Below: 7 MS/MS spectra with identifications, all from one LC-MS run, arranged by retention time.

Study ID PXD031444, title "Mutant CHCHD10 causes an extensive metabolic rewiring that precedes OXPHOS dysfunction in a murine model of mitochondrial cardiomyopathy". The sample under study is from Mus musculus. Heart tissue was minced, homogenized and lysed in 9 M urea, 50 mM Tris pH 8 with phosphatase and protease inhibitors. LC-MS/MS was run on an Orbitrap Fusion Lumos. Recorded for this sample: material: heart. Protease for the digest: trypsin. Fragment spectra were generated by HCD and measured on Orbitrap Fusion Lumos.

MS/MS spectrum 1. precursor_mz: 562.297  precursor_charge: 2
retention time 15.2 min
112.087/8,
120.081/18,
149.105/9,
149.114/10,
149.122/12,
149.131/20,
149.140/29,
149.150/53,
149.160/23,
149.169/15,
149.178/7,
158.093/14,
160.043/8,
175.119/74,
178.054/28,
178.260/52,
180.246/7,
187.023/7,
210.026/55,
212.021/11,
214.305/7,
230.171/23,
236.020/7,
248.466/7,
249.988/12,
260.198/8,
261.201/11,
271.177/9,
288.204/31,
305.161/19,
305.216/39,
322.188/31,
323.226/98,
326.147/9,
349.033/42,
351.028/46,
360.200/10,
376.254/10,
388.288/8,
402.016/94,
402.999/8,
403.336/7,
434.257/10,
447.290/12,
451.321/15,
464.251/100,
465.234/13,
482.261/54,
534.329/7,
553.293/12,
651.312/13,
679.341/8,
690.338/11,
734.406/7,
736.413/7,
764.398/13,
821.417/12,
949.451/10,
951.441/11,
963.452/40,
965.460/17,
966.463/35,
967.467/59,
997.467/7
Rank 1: (+304.21)-EC(+57.02)GLGQR
Conf.: 0.90
Mods: a TMTpro tag on the N-terminus and carbamidomethylation on C2
Calculated monoisotopic mass: 1122.5776 Da
Matched intensity: 15%
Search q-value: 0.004
Species: Mus musculus
Neutral mass: 1122.579 Da
Ion assignments: y(1) = 175.119; cleaved tag = 305.216; y(1)-17 = 158.093; b(4) = 764.398; b(3) = 651.312; parent-18^2+ = 553.293; b(5) = 821.417; y(6) = 690.338; y(3) = 360.200; b(1) = 434.257; Imm-R-17 = 112.087

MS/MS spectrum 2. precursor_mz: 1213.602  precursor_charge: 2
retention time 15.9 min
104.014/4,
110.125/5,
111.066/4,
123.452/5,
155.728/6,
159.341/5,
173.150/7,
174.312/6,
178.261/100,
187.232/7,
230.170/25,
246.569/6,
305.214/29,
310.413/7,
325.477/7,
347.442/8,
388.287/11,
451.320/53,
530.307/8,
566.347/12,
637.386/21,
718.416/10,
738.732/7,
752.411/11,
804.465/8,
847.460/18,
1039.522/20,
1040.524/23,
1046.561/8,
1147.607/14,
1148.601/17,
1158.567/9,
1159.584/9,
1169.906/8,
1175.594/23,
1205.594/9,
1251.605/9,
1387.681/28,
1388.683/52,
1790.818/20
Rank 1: (+304.21)-QREEQAEPDGTEDADK(+304.21)
Conf.: 0.99
Mods: a TMTpro tag on the N-terminus and a TMTpro tag on K16
Calculated monoisotopic mass: 2425.1854 Da
Matched intensity: 48%
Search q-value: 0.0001
Species: Mus musculus
Neutral mass: 2425.189 Da
Ion assignments: y(1) = 451.320; cleaved tag = 305.214; b(9) = 1387.681; b(7) = 1175.594; y(7) isotope = 1040.524; y(3) = 637.386; y(7) = 1039.522; b(4) = 847.460; a(7) isotope = 1148.601; a(7) = 1147.607; y(2) = 566.347; y(4) = 752.411; b(3) = 718.416; y(9) = 1251.605; b(7)-17 = 1158.567; b(6) = 1046.561

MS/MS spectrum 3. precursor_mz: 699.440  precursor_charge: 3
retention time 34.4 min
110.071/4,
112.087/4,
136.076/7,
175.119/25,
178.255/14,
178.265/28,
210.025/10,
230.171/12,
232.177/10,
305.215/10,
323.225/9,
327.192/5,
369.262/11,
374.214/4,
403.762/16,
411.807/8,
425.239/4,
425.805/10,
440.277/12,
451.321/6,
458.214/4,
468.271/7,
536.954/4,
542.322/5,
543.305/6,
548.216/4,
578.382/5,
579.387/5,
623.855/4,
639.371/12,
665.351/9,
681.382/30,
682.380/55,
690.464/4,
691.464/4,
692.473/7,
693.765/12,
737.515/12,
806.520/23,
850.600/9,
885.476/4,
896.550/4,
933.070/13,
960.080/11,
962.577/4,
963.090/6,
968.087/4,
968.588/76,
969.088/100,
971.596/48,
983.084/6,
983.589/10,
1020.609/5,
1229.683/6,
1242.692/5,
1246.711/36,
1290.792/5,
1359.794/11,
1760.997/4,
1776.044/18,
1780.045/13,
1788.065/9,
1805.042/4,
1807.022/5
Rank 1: (+304.21)-K(+304.21)IPEVDK(+304.21)AQR
Conf.: 0.99
Mods: a TMTpro tag on the N-terminus, a TMTpro tag on K1 and a TMTpro tag on K7
Calculated monoisotopic mass: 2095.2935 Da
Matched intensity: 25%
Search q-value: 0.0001
Species: Mus musculus
Neutral mass: 2095.298 Da
Ion assignments: y(8) = 1246.711; y(1) = 175.119; y(4) = 806.520; y(4)^2+ = 403.762; b(1) = 737.515; parent-17^3+ = 693.765; y(9) = 1359.794; b(1)^2+ = 369.262; b(2)^2+ = 425.805; cleaved tag = 305.215; b(2) = 850.600; y(8)-17 = 1229.683; b(5)-18^2+ = 579.387; y(6) = 1020.609; b(6) = 1290.792; y(8)^2+ = 623.855; y(3) = 374.214; Imm-R-17 = 112.087

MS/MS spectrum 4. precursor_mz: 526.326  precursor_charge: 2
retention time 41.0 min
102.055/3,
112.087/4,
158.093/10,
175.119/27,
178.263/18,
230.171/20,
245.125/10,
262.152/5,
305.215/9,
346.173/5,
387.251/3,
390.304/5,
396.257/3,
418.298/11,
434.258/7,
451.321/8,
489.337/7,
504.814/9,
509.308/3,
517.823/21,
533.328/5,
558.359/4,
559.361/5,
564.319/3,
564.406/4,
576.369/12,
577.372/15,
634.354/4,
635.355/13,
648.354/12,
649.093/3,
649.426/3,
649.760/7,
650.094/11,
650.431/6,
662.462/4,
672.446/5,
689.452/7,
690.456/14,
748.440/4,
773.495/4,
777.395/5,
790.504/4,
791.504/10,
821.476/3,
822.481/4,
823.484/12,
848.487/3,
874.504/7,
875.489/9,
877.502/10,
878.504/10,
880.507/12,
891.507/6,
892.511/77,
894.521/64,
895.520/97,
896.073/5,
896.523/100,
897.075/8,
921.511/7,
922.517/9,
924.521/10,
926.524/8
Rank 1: (+304.21)-LASLTSR
Conf.: 0.90
Mods: a TMTpro tag on the N-terminus
Calculated monoisotopic mass: 1050.6358 Da
Matched intensity: 15%
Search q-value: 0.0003
Neutral mass: 1050.637 Da
Ion assignments: y(1) = 175.119; b(3) = 576.369; b(1) = 418.298; y(2)-17 = 245.125; y(1)-17 = 158.093; cleaved tag = 305.215; b(2) = 489.337; b(4) = 689.452; y(3)-17 = 346.173; y(2) = 262.152; a(1) = 390.304; b(5) = 790.504; Imm-R-17 = 112.087; b(3)-18 = 558.359; y(6) = 634.354

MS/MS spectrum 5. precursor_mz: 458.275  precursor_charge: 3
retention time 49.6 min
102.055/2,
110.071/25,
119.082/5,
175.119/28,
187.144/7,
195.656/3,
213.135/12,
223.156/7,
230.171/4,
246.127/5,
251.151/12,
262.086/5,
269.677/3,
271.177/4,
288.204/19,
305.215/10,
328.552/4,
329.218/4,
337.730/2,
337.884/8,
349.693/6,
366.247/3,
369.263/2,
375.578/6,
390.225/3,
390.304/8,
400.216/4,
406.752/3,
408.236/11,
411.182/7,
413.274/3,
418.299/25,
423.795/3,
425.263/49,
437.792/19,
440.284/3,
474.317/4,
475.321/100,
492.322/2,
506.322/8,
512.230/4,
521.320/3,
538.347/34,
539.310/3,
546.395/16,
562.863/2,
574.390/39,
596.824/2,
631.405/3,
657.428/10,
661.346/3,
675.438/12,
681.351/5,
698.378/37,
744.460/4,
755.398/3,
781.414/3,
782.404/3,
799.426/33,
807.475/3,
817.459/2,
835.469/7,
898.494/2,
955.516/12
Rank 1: (+304.21)-LGVTC(+57.02)IHIR
Conf.: 0.99
Mods: a TMTpro tag on the N-terminus and carbamidomethylation on C5
Calculated monoisotopic mass: 1371.7981 Da
Matched intensity: 82%
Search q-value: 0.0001
Species: Mus musculus
Neutral mass: 1371.803 Da
Ion assignments: b(2) = 475.321; y(3) = 425.263; b(3) = 574.390; y(5) = 698.378; y(4) = 538.347; y(6) = 799.426; y(1) = 175.119; Imm-H = 110.071; b(1) = 418.299; y(2) = 288.204; a(3) = 546.395; b(4) = 675.438; y(3)^2+ = 213.135; internal IH = 251.151; y(8) = 955.516; y(3)-17 = 408.236; b(4)-18 = 657.428; cleaved tag = 305.215; a(1) = 390.304; internal IH-28 = 223.156; internal C(+57.02)IH = 411.182; b(5) = 835.469; y(5)^2+ = 349.693; internal TC(+57.02) = 262.086; y(5)-17 = 681.351; internal TC(+57.02)IH = 512.230; y(6)^2+ = 400.216; y(2)-17 = 271.177; y(6)-17 = 782.404; y(6)-18 = 781.414; y(4)-17 = 521.320; y(4)^2+ = 269.677; a(5) = 807.475; y(7) = 898.494; b(5)-18 = 817.459

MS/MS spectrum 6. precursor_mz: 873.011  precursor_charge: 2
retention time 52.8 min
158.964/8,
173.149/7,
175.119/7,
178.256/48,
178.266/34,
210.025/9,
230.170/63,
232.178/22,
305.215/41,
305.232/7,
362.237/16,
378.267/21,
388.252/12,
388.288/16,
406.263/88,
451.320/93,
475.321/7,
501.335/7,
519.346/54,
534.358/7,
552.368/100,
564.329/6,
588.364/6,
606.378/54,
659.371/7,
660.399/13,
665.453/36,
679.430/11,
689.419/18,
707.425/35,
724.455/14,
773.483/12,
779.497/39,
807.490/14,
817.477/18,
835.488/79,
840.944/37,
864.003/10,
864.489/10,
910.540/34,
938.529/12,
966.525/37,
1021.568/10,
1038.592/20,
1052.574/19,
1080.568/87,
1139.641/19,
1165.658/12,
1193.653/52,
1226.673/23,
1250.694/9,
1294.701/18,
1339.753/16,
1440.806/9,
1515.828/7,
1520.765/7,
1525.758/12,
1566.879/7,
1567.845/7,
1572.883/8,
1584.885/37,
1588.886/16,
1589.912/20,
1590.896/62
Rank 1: (+304.21)-TLSTQMNITK(+304.21)
Conf.: 0.99
Mods: a TMTpro tag on the N-terminus and a TMTpro tag on K10
Calculated monoisotopic mass: 1744.0050 Da
Matched intensity: 67%
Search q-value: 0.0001
Species: Mus musculus
Neutral mass: 1744.007 Da
Ion assignments: y(2) = 552.368; y(1) = 451.320; b(1) = 406.263; b(7) = 1080.568; b(5) = 835.488; b(3) = 606.378; b(2) = 519.346; b(8) = 1193.653; cleaved tag = 305.215; y(4) = 779.497; b(6) = 966.525; y(3) = 665.453; b(4) = 707.425; y(5) = 910.540; y(8) = 1226.673; a(1) = 378.267; y(6) = 1038.592; a(7) = 1052.574; y(7) = 1139.641; b(4)-18 = 689.419; b(5)-18 = 817.477; b(9) = 1294.701; y(9) = 1339.753; a(5) = 807.490; a(8) = 1165.658; a(6) = 938.529; a(4) = 679.430; parent-18^2+ = 864.003; y(6)-17 = 1021.568; parent-17^2+ = 864.489; b(2)-18 = 501.335; y(2)-18 = 534.358; b(3)-18 = 588.364

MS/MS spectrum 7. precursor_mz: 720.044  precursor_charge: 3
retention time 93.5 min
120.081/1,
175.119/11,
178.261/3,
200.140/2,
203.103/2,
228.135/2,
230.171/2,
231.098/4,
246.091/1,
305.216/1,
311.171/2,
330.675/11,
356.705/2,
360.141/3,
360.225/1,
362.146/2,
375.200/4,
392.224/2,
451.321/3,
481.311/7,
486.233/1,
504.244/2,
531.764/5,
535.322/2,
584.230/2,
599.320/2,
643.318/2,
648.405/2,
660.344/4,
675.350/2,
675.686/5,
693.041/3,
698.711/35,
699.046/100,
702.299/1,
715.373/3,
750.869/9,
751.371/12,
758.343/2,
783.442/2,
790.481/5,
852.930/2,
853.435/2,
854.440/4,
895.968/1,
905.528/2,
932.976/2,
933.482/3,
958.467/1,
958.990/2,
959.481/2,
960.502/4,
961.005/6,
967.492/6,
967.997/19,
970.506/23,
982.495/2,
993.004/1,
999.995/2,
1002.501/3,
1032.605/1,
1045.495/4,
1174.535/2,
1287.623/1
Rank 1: (+304.21)-M(+15.99)FLAALESSLDREAER
Conf.: 0.90
Mods: a TMTpro tag on the N-terminus and oxidation on M1
Calculated monoisotopic mass: 2157.1061 Da
Matched intensity: 28%
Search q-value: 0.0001
Species: Mus musculus
Neutral mass: 2157.110 Da
Ion assignments: parent-64^3+ = 698.711; y(1) = 175.119; y(5)^2+ = 330.675; y(9)^2+ = 531.764; b(5)-64 = 790.481; y(5) = 660.344; y(3) = 375.200; y(9)-17 = 1045.495; y(10)-17 = 1174.535; b(2) = 599.320; y(4) = 504.244; b(3)-64 = 648.405; b(2)-64 = 535.322; y(5)-17 = 643.318; b(4) = 783.442; y(6)-17 = 758.343; Imm-F = 120.081; y(8)-17 = 958.467; y(4)-18 = 486.233; y(11)-17 = 1287.623; cleaved tag = 305.216; b(7)-64 = 1032.605